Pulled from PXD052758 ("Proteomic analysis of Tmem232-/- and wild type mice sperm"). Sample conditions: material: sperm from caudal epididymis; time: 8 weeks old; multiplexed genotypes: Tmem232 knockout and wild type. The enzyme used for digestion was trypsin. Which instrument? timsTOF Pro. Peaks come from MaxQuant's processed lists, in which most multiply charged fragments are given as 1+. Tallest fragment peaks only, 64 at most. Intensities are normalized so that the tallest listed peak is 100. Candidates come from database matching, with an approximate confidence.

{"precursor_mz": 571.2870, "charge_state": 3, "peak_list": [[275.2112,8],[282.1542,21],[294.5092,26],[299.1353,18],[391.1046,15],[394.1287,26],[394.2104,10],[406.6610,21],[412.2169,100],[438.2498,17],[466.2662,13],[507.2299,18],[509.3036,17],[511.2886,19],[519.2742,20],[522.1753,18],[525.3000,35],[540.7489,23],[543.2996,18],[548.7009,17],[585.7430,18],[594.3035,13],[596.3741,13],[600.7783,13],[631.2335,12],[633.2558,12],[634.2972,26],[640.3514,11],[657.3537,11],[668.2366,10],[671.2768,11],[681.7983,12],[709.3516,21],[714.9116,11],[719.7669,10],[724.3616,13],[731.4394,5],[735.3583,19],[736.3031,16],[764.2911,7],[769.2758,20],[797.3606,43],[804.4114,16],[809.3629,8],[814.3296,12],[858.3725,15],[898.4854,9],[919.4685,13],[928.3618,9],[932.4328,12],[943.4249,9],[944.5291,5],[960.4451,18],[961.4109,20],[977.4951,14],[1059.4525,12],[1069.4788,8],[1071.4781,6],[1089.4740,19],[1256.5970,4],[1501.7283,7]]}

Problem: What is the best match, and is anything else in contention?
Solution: LPSNLVQYYDDEKK (confidence 99%)

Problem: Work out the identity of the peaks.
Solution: 275.21 -> y2; 299.14 -> internal PSN; 394.21 -> b4-H2O; 412.22 -> b4; 511.29 -> internal PSNLV; 519.27 -> y4; 525.30 -> b5; 634.30 -> y5; 797.36 -> y6; 960.45 -> y7; 1071.48 -> y8-NH3; 1501.73 -> y12

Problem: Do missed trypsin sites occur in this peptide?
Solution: The enzyme failed to cut after K13, giving a count of 1.

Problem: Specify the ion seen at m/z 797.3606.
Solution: m/z 797.3606 is identified as y6, representing the last 6 residues (YDDEKK), charge 1+.

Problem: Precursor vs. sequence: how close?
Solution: Error -4.3 ppm vs. calculated m/z 571.2894.